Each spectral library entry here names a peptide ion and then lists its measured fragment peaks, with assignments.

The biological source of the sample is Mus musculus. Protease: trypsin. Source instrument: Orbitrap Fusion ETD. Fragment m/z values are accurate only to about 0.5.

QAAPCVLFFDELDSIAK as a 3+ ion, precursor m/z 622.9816
410.2 80
415.8 505 [b8²⁺]
416.7 142
418.2 327 [y4]
419.2 99 [y4 M+1]
477.2 85
489.4 394 [b9²⁺]
510.3 143
515.3 93 [y5-H2O]
519.4 356 [y9²⁺]
533.2 661 [y5]
534.2 210 [y5 M+1]
539.3 142
550.8 103
553.2 85 [b6-NH3]
567.8 82
570.2 344 [b6]
571.3 77 [b6 M+1]
593.0 432 [y10²⁺]
593.9 164
594.9 142
600.5 130
601.3 87
602.4 110
604.1 103
605.4 81
606.6 133
609.1 99
610.4 78
611.3 524 [b11²⁺]
612.3 334
614.0 97
614.8 102
615.4 104
646.4 404 [y6]
647.3 118 [y6 M+1]
648.5 107
649.5 122 [y11²⁺]
650.5 89
662.1 96
665.3 105 [b7-H2O]
666.3 163 [b7-NH3]
667.6 172
668.5 294
683.3 999 [b7]
684.3 343 [b7 M+1]
685.3 112
690.7 93
693.9 79
696.0 80
706.7 101
713.6 94
718.0 98
726.0 108
727.0 104
729.3 120
741.8 88
745.0 97
746.3 99
750.3 94 [y13²⁺]
756.4 78
762.1 83
764.2 82
766.1 99
767.1 103
768.6 323
769.5 159
771.5 93
775.3 208 [y7]
776.4 87 [y7 M+1]
778.2 89
794.8 85
799.2 112 [y14²⁺]
807.2 108
812.3 117
813.3 128
814.3 82
816.6 565 [b15-H2O²⁺]
817.4 217
821.3 92
825.6 249
826.5 130
830.4 616 [b8]
831.4 338 [b8 M+1]
832.4 150
852.1 95
861.1 636 [b16²⁺]
862.1 337
872.5 87
890.4 674 [y8]
891.4 336 [y8 M+1]
892.5 112
977.4 92 [b9]
1037.5 450 [y9]
1038.5 220 [y9 M+1]
1039.5 100
1184.6 140 [y10]
1185.5 79 [y10 M+1]
1221.5 89 [b11]
1222.6 100
Certainty: 0.99